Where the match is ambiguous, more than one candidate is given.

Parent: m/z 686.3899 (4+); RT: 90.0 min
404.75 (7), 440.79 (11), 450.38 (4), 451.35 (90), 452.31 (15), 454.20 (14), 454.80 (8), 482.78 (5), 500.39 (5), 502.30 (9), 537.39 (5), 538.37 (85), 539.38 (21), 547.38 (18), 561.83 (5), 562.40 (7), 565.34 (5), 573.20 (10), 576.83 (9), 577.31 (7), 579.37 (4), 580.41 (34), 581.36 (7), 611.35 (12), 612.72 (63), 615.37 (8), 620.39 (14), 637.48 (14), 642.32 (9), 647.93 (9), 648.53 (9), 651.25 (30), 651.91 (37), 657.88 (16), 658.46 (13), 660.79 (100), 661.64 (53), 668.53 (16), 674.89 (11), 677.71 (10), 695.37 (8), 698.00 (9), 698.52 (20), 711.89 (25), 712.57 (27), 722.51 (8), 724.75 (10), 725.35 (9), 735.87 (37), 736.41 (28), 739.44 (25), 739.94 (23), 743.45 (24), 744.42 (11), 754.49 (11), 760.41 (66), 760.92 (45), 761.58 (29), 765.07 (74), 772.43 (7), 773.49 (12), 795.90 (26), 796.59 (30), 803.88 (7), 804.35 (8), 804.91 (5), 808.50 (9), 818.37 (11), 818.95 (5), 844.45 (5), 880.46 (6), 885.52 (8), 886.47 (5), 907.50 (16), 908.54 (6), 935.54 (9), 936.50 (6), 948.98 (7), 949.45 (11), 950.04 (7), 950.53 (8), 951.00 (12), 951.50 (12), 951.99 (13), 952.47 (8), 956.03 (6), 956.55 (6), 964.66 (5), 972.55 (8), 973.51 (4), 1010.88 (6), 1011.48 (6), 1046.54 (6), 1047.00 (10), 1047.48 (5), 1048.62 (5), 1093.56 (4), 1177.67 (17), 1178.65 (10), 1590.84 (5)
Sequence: [+304.2071]-DFQLVGEQVQAAPYGIAISK[+304.2071], 99%
Formula: C113[13C]14H202N26[15N]4O36 | Calculated monoisotopic mass: 2741.5249 Da | Matched intensity: 30% | Source protein: Putative arginine/ornithine binding protein (KY5_5402c, A0A291QF40) | Residues: 254-273 | Organism: Streptomyces formicae | Neutral mass: 2741.530 Da
Ions assigned:
- 451.35: y1
- 452.31: y1+i
- 538.37: y2
- 576.83: y8^2
- 612.72: y9^2
- 647.93: y10^2
- 651.25: y3
- 695.37: b3
- 711.89: y11^2
- 722.51: y4
- 725.35: b10^2
- 760.41: b11^2
- 795.90: b12^2
- 808.50: b4
- 844.45: b13^2
- 907.50: b5
- 908.54: b5+i
- 964.66: b6
- 1047.00: b17^2
- 1093.56: b7
- 1590.84: b12

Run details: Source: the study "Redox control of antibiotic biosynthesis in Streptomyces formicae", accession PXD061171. Source species: Streptomyces formicae. The sample: material: whole-cell biomass; medium: SFM agar; time: 5 days growth. The enzyme used for digestion was trypsin. Fragmentation: CID; instrument: Orbitrap Eclipse. Fragments were measured at unit resolution, so match them within 0.5 m/z.